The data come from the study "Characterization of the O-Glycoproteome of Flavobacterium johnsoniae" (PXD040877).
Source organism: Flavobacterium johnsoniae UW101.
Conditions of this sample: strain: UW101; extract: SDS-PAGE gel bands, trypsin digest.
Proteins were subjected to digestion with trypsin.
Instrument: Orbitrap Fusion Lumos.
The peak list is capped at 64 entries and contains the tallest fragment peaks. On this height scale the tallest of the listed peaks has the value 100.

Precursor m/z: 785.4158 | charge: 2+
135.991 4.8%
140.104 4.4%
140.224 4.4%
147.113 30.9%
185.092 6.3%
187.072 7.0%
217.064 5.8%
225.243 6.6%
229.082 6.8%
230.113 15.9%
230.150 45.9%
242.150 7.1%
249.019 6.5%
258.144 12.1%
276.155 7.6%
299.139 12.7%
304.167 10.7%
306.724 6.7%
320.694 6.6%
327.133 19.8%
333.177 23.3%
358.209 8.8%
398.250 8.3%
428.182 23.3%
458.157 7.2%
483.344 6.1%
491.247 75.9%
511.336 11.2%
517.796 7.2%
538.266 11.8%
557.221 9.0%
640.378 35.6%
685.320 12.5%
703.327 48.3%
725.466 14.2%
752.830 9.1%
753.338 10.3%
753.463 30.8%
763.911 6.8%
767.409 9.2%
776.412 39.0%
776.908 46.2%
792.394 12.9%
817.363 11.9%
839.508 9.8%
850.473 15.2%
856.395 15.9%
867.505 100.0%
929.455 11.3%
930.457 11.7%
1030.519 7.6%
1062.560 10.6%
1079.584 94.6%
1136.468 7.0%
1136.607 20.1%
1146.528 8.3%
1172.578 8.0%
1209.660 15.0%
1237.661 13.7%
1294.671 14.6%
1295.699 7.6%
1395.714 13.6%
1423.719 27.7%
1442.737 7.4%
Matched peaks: y1 147.11, y2 276.16, y3 333.18, y5 491.25, y7 703.33, y8 817.36, y9 930.46, y11 1172.58, b4 398.25, b5 511.34, b6 640.38, b7 753.46, b8 867.51, b10 1079.58, b11 1136.61, b12 1237.66, b13 1294.67, b14 1423.72, y2-H2O 258.14, y7-H2O 685.32, y14-H2O 1395.71, b8-NH3 850.47, b10-NH3 1062.56, a5 483.34, a7 725.47, a8 839.51, a12 1209.66, prec-H2O 2+ 776.41, prec-NH3 2+ 776.91, internal GE 187.07, internal AGI 242.15, internal NPD 327.13, internal PDGTGE 557.22
Best candidate: RAGILEINPDGTGEK [0.99]
Formula: C66H112N20O24
Calculated monoisotopic mass: 1568.8158 Da
Bonds covered: 10 of 14
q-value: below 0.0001
Protein match: Glucose/sorbosone dehydrogenase-like protein (Fjoh_0422, A5FMV9)
Position in protein: 223-237
Species: Flavobacterium johnsoniae
Precursor neutral mass: 1568.817 Da
Order not fixed by the main ion series: R1-I4, P9-D10